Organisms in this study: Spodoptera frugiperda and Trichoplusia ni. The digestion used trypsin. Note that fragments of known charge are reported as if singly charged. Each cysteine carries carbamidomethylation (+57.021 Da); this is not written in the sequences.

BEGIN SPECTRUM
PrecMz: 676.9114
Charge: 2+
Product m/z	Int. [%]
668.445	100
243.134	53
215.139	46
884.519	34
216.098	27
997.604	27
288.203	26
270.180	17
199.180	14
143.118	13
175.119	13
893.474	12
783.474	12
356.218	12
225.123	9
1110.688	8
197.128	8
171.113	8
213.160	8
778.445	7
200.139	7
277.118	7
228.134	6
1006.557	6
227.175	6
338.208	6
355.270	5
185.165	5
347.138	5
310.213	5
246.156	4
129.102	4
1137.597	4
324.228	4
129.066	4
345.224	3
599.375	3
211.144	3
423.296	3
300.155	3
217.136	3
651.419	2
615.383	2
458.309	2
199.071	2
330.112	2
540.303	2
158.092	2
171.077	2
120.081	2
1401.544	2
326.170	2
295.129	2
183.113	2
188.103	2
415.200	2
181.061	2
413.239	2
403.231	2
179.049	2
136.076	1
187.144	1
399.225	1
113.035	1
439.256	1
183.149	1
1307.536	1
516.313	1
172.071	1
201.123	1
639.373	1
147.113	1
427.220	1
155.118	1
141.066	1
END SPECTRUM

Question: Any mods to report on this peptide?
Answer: None.

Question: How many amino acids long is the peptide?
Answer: Number of residues: 12.

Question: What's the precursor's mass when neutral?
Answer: Using (m/z − 1.00728) × 2, the mass is 1351.808 Da.

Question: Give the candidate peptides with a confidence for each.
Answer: ELIITDPLLVAR
Confidence: near certain, 99%

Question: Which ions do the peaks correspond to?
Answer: 143.118 -> int(VA-CO) | 158.092 -> y1-NH3 | 171.113 -> int(VA) | 175.119 -> y1 | 183.149 -> int(PL-CO) | 185.165 -> int(LV-CO) | 199.180 -> int(LI-CO) | 211.144 -> int(PL) | 213.160 -> int(LV) | 215.139 -> a2 | 225.123 -> b2-H2O | 227.175 -> int(LI) | 243.134 -> b2 | 246.156 -> y2 | 324.228 -> int(PLL) | 326.170 -> int(DPL) | 338.208 -> b3-H2O | 345.224 -> y3 | 356.218 -> b3 | 423.296 -> int(PLLV) | 427.220 -> int(ITDP) | 439.256 -> int(DPLL) | 458.309 -> y4 | 651.419 -> y6-NH3 | 668.445 -> y6 | 783.474 -> y7 | 884.519 -> y8 | 997.604 -> y9 | 1110.688 -> y10

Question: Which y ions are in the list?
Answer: y1, y2, y3, y4, y6, y7, y8, y9 and y10.

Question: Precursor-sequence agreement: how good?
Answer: Calculated m/z: 676.9110; error: +0.6 ppm.

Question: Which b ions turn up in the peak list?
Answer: b2 and b3.